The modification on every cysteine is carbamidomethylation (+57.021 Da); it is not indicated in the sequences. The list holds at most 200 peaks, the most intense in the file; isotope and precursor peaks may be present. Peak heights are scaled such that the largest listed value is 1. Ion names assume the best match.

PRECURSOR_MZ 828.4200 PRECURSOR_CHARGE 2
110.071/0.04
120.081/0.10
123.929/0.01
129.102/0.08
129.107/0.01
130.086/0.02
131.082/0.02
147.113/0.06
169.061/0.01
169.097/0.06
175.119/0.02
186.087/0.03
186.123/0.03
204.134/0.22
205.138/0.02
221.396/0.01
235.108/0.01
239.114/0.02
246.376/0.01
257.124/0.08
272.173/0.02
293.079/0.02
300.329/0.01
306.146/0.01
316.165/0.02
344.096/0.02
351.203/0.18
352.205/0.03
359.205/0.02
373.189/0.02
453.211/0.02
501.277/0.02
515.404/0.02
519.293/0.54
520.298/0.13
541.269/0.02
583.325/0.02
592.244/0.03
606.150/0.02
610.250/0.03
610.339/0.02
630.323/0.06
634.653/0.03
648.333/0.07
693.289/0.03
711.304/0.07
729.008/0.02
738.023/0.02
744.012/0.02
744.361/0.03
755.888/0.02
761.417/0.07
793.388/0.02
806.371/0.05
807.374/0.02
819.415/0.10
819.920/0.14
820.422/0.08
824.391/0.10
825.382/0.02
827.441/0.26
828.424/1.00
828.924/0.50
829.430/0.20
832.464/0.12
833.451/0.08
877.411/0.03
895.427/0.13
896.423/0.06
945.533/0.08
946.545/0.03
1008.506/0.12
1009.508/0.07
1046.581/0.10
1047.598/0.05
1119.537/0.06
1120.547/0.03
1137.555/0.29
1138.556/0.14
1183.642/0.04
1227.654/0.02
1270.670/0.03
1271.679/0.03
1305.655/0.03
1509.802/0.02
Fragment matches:
ion	m/z
precursor^2	828.424
y5	519.293
precursor^2 13C	828.924
b11	1137.555
y2	204.134
precursor^2 13C2	829.430
y3	351.203
b11 13C	1138.556
precursor-NH3^2	819.920
b9	895.427
y5 13C	520.298
y8	832.464
b10	1008.506
precursor-H2O^2	819.415
y10	1046.581
imm F	120.081
b8	824.391
y9	945.533
precursor-NH3^2 13C	820.422
b3	257.124
y1-H2O	129.102
b10 13C	1009.508
b7	711.304
y7	761.417
y6	648.333
b9 13C	896.423
y1	147.113
y6-H2O	630.323
b11-H2O	1119.537
internal PA	169.097
b8-H2O	806.371
imm H	110.071
y11	1183.642
y12 13C	1271.679
y2-H2O	186.123
b6	610.250
y12	1270.670
b9-H2O	877.411
b13	1305.655
y9 13C	946.545
internal GQ	186.087
b6-H2O	592.244
y3 13C	352.205
b7-H2O	693.289
b11-H2O 13C	1120.547
internal PAF	316.165
y2 13C	205.138
y1-NH3	130.086
y14-NH3^2	755.888
internal PAFG	373.189
b8-H2O 13C	807.374
y11-H2O^2	583.325
b3-H2O	239.114
Assignment: AGQESHTLALEPAFGK
Assignment confidence: 0.90
Could also be: nothing close
Explained intensity: 86%; Cleavages seen: 12 of 15; Protein match: T-complex protein 10A homolog 1 (TCP10L, Q8TDR4); Location: 113-128; Taxon: Homo sapiens

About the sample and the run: This sample is of Homo sapiens origin. Fragmentation technique: HCD.